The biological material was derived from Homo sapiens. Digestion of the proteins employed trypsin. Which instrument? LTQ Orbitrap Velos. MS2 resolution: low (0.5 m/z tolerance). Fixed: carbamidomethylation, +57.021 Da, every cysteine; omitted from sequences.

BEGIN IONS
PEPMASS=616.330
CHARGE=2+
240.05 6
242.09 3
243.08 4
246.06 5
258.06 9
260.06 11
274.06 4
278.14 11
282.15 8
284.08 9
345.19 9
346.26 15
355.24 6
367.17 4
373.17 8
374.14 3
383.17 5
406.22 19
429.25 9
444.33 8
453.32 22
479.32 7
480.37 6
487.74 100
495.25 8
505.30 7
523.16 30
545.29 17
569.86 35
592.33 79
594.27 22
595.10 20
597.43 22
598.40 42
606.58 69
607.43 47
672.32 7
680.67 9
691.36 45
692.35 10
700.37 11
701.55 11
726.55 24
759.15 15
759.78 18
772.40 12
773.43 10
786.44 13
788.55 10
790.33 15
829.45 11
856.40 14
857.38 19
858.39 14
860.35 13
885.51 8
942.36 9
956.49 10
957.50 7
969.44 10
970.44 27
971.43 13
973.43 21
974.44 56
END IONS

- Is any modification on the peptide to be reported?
  Yes, it bears a heavy SILAC label on R10.

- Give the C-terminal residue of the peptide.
  Arginine (R)

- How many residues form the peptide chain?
  Peptide length = 10 residues.

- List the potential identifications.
  1) EQPWVSVQPR[+6.0201] (99%)

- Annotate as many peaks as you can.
  y2: 278.14
y3: 406.22
y4: 505.30
y5: 592.33
y6: 691.36
y6^2: 346.26
y8: 974.44
y8^2: 487.74
b2: 258.06
b3: 355.24
y2-H2O: 260.06
y8-H2O: 956.49
b2-H2O: 240.05
b4-H2O: 523.16
y6 13C: 692.35